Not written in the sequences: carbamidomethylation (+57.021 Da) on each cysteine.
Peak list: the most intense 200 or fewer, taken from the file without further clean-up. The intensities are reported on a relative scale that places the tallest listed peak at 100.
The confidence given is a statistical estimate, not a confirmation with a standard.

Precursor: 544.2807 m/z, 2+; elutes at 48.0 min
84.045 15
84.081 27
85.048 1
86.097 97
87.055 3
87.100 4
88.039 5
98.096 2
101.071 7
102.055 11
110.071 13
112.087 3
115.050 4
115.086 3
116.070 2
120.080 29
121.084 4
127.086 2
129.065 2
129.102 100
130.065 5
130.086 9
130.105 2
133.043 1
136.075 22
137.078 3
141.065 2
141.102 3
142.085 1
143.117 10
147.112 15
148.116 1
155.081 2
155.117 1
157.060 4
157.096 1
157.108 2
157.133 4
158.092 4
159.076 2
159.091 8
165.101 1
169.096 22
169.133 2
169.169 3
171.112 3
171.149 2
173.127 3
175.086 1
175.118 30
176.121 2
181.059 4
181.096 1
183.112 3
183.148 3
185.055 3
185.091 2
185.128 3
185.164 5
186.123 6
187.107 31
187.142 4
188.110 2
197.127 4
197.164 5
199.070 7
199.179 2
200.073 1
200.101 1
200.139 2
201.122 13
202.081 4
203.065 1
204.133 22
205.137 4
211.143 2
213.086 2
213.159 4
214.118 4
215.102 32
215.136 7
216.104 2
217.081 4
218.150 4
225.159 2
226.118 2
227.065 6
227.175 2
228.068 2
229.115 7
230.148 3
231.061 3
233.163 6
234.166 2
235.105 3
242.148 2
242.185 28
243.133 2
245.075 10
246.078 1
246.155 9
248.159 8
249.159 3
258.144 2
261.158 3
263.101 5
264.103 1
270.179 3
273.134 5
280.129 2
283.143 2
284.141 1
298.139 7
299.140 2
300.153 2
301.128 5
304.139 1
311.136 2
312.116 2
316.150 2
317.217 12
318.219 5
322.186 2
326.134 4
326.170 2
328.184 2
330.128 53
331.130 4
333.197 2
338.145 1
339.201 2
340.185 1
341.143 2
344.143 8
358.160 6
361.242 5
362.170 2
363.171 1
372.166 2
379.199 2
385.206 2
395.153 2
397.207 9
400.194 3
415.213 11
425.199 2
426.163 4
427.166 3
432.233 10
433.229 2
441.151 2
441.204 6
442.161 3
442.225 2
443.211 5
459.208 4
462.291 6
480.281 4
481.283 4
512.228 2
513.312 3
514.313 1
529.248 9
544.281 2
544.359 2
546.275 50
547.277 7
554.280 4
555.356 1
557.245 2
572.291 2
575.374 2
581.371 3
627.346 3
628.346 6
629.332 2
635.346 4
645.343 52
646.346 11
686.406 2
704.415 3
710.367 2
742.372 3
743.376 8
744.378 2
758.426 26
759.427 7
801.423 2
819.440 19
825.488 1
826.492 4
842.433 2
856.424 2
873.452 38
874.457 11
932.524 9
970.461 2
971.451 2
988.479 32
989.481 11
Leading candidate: VDDLVNWAR, probability 99%
Modifications: none
Chemical formula: C48H74N14O15
Mass error: +1.0 ppm
Cleavages seen: 8 of 8
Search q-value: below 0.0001
Protein: NADH:ubiquinone oxidoreductase-like 20kDa subunit domain-containing protein (PTTT1_LOCUS39889, A0A8J9X5B7)
Species: Phaeodactylum tricornutum
Precursor neutral mass: 1086.547 Da
Peak annotations:
86.097,imm L/I
87.055,imm N
87.100,imm L/I isotope
88.039,imm D
112.087,imm R-NH3
157.108,y(1)-H2O
158.092,y(1)-NH3
159.091,imm W
175.118,y(1)
176.121,y(1) isotope
185.164,int. LV-CO
186.123,int. VN-CO
187.107,a(2)
188.110,a(2) isotope
201.122,int. DL-CO
203.065,int. DD-CO
213.159,int. LV
214.118,int. VN
215.102,b(2)
216.104,b(2) isotope
229.115,int. DL
231.061,int. DD
246.155,y(2)
273.134,int. NW-CO
301.128,int. NW
312.116,b(3)-H2O
328.184,int. DLV
330.128,b(3)
331.130,b(3) isotope
344.143,int. DDL
372.166,int. NWA
400.194,int. VNW
415.213,a(4)
425.199,b(4)-H2O
432.233,y(3)
442.225,int. DLVN
443.211,b(4)
529.248,y(4)-NH3
544.281,precursor(2+)
546.275,y(4)
547.277,y(4) isotope
645.343,y(5)
646.346,y(5) isotope
758.426,y(6)
759.427,y(6) isotope
856.424,y(7)-NH3
873.452,y(7)
874.457,y(7) isotope
970.461,y(8)-H2O
971.451,y(8)-NH3
988.479,y(8)
989.481,y(8) isotope

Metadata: Species: Phaeodactylum tricornutum. Experimental condition: material: cells. Enzymatic digestion was performed using trypsin. What were the spectra measured on? Q Exactive Plus.